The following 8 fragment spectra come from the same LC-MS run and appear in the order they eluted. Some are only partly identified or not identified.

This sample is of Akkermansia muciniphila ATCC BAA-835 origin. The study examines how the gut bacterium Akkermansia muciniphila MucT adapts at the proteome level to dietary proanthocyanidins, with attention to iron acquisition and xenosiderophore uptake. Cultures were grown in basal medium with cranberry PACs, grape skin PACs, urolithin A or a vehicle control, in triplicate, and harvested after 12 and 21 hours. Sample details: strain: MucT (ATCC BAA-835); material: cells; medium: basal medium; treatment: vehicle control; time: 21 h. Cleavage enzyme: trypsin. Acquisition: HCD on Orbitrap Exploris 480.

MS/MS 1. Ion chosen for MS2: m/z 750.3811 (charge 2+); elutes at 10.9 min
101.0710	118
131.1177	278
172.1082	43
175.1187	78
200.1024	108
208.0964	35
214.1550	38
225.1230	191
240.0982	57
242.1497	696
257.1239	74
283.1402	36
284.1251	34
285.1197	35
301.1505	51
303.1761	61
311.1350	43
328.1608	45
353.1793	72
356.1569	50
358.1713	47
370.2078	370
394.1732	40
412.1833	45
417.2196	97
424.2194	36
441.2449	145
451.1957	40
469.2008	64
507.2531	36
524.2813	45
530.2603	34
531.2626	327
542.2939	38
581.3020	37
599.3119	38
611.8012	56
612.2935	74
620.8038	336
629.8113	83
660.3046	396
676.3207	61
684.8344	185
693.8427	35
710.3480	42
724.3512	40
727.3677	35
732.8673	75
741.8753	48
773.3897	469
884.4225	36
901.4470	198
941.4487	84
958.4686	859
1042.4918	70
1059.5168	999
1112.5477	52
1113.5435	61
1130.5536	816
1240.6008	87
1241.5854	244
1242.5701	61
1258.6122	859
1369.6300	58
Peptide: LQQATGQLENNQR (99%)
Matched peaks: 1059.52: y9; 958.47: y8; 1258.61: y11; 1130.55: y10; 242.15: b2; 773.39: y6; 660.30: y5; 370.21: b3; 620.80: y11-18^2+; 531.26: y4; 1241.59: y11-17; 901.45: y7; 225.12: b2-17; 684.83: y12-18^2+; 441.24: b4; 101.07: Q immonium; 200.10: internal QA; 417.22: y3; 1240.60: y11-18; 941.45: y8-17; 629.81: y11^2+; 175.12: y1; 257.12: internal QQ; 353.18: b3-17; 1042.49: y9-17; 303.18: y2; 1113.54: y10-18 M+1; 1112.55: y10-18; 301.15: internal QAT; 358.17: internal QATG; 328.16: internal QQA; 524.28: b5-18; 172.11: internal QA-28; 710.35: b7-17; 599.31: b6; 542.29: b5; 214.16: a2; 581.30: b6-18; 283.14: internal QAT-18; 884.42: y7-17; 424.22: b4-17; 727.37: b7; 693.84: y12^2+; 530.26: y9^2+

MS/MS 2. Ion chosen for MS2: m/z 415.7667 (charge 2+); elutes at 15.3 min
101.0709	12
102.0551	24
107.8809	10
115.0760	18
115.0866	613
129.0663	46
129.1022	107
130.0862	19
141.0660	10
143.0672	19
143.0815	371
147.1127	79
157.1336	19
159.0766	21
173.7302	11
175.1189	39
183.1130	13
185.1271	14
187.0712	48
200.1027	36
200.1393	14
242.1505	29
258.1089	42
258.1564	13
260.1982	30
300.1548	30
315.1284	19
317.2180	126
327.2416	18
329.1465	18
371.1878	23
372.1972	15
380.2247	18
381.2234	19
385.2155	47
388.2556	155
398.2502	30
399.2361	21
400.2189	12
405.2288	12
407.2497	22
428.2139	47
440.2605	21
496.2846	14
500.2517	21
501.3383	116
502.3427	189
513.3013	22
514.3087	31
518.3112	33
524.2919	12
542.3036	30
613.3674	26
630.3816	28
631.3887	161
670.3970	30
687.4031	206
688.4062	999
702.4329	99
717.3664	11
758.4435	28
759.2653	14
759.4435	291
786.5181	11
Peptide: KALLMVR (90%)
Matched peaks: 702.43: y6; 175.12: y1; 518.31: y4; 407.25: prec-17^2+; 200.14: b2; 183.11: b2-17; 405.23: y3
Probably co-isolated: AAGEIAGLK/2 at m/z 415.24, with 143.08: b2; 147.11: y1; 200.10: b3; 260.20: y2; 317.22: y3; 329.15: b4; 388.26: y4; 501.34: y5; 630.38: y6; 687.40: y7; 758.44: y8

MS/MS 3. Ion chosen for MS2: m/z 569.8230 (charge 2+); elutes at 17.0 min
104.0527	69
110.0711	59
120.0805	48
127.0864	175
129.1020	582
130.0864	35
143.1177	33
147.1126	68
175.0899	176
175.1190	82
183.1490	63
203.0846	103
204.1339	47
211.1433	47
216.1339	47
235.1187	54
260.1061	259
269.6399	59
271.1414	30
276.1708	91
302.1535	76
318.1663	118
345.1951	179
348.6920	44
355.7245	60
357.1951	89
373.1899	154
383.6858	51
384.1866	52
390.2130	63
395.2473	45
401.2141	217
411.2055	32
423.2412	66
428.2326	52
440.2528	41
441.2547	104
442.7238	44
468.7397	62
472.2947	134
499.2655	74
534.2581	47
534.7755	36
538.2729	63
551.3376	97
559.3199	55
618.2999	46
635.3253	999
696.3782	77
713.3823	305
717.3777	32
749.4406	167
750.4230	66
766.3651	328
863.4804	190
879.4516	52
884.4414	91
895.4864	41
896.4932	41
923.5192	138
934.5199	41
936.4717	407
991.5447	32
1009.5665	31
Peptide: FKNPMFKVK (90%)
Matched peaks: 129.10: y1-18; 863.48: y7; 749.44: y6; 373.19: b3-17; 276.17: b2; 104.05: M immonium; 147.11: y1; 390.21: b3; 120.08: F immonium; 618.30: b5; 130.09: y1-17

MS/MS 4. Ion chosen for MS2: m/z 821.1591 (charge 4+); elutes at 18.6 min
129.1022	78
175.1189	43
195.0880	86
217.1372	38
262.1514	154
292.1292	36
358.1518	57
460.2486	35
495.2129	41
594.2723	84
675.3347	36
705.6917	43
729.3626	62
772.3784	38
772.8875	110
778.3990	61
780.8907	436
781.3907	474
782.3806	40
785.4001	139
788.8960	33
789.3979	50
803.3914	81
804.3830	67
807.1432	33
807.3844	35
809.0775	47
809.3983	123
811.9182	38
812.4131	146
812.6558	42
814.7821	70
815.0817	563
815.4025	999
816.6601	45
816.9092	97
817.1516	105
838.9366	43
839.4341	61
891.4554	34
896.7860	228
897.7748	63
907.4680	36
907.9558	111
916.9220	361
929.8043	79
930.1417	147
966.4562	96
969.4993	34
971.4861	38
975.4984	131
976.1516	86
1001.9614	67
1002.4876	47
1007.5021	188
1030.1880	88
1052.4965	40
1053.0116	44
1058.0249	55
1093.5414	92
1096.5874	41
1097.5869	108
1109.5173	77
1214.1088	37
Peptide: GHYHVGEGITGHVAETGRPHVIEDISRDSR (60%)
Matched peaks: 896.79: y25^3+; 1007.50: b28^3+; 262.15: y2; 930.14: y26^3+ M+1; 975.50: y27^3+; 816.91: prec-17^4+; 195.09: b2; 594.27: b5; 929.80: y26^3+; 358.15: b3; 816.66: prec-18^4+; 175.12: y1; 495.21: b4; 969.50: y17^2+

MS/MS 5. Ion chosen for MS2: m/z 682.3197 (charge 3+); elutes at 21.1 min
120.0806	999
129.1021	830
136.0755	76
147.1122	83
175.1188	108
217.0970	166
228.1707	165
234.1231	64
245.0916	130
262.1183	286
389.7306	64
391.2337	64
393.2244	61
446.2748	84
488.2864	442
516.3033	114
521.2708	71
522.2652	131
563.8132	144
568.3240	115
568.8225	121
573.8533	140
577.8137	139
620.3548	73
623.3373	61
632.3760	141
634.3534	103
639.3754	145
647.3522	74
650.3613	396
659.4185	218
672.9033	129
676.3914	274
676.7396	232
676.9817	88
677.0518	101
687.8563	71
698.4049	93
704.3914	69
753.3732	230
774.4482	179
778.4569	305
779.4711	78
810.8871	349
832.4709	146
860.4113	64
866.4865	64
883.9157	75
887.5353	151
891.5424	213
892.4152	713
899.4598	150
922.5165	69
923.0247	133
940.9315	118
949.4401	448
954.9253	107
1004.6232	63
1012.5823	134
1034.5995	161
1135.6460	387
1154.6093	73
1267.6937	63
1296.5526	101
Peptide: FNYDMERTKENEPPFK (99%)
Matched peaks: 120.08: F immonium; 129.10: y1-18; 892.42: y14^2+; 949.44: y15^2+; 488.29: y4; 810.89: y13^2+; 262.12: b2; 753.37: y12^2+; 245.09: b2-17; 147.11: y1; 136.08: Y immonium; 687.86: y11^2+; 234.12: a2; 860.41: y7; 391.23: y3; 623.34: y10^2+
Probably co-isolated: VKTFLDGVTVRK/2 at m/z 681.91, with 228.17: b2; 659.42: y6; 774.45: y7; 887.54: y8; 1034.60: y9; 1135.65: y10

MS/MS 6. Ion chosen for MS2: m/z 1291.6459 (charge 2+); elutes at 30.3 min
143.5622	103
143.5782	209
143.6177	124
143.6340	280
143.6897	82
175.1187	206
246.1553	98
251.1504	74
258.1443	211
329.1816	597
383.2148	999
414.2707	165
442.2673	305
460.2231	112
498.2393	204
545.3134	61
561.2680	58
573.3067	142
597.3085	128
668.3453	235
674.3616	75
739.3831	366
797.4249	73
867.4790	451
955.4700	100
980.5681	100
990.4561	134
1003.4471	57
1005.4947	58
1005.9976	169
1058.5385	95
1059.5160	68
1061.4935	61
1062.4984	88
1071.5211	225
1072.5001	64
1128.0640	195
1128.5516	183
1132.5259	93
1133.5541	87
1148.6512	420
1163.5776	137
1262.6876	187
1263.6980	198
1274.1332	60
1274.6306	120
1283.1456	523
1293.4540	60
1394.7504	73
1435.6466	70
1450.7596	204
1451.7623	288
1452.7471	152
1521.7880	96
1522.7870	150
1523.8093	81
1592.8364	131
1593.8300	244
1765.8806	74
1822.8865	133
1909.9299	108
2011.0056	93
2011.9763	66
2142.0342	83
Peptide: SGIAIMTSGGDAAGMNPAIKAAVDHAR (99%)
Matched peaks: 383.21: y3; 329.18: b4; 1283.15: prec-17^2+; 867.48: y8; 1148.65: y11; 739.38: y7; 442.27: b5; 1451.76: y14 M+1; 1593.83: y16 M+1; 668.35: y6; 258.14: b3; 175.12: y1; 1450.76: y14; 498.24: y4; 1263.70: y12 M+1; 1262.69: y12; 414.27: a5; 1522.79: y15 M+1; 573.31: b6; 990.46: b11; 1592.84: y16; 597.31: y5; 980.57: y9; 246.16: y2; 1521.79: y15; 1132.53: b13; 1062.50: y22-17^2+; 674.36: b7; 545.31: a6; 1061.49: b12; 1005.49: y21^2+

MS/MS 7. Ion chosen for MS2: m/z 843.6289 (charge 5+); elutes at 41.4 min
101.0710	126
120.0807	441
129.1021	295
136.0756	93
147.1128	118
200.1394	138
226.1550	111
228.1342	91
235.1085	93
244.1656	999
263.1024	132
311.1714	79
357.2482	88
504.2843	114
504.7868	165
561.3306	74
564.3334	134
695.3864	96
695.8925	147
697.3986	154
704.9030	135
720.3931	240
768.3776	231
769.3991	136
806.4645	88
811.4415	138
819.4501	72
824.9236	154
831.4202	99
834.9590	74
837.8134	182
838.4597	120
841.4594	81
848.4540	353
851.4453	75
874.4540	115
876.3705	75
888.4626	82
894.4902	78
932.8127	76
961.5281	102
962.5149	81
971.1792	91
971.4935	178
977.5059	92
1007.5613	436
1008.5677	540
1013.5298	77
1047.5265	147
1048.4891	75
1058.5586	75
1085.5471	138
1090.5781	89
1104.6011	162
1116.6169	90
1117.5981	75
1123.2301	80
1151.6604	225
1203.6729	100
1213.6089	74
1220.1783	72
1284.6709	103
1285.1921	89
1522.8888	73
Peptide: FDPESFRGKVLIFTTAQSAKTLELDDNDNLQDTFIPK (90%)
Matched peaks: 244.17: y2; 120.08: F immonium; 848.45: y7; 129.10: y1-18; 720.39: y6; 695.89: b12^2+ M+1; 263.10: b2; 101.07: Q immonium; 147.11: y1; 226.16: y2-18; 961.53: y8; 831.42: y7-17; 695.39: b12^2+; 235.11: a2; 357.25: y3; 1058.56: y9-17; 819.45: b14^2+

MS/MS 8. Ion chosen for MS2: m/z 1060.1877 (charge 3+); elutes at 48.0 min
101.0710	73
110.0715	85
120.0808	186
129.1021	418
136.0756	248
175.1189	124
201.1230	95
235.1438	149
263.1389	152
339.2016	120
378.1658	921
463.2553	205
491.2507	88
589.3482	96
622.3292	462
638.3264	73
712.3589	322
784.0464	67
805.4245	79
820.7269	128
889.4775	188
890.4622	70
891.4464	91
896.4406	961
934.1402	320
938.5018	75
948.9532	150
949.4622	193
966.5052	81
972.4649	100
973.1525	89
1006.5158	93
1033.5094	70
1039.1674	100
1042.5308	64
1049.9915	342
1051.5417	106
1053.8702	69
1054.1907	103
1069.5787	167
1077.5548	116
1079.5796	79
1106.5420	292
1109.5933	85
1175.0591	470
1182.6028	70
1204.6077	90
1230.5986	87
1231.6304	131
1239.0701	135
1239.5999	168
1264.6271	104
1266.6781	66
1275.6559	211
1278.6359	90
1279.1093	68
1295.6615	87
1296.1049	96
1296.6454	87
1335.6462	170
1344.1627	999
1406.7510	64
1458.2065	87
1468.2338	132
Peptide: YVDIPLQHISDNMLDAMQRVTDGNYIR as its M+1 isotope (90%)
Matched peaks: 1344.16: y23^2+; 378.17: b3; 1175.06: y20^2+; 622.33: y5; 1049.99: y18^2+; 712.36: y12^2+; 1106.54: y19^2+; 136.08: Y immonium; 463.26: a4; 949.46: y16^2+ M+1; 1335.65: y11-17; 263.14: b2; 948.95: y16^2+; 235.14: a2; 1239.07: y21^2+; 175.12: y1; 339.20: internal PLQ; 1264.63: b11-17; 1054.19: prec-17^3+; 589.35: internal PLQHI; 201.12: internal IS; 1204.61: y10-17; 491.25: b4; 1458.21: y25^2+; 110.07: H immonium; 966.51: b8; 1079.58: b9; 101.07: Q immonium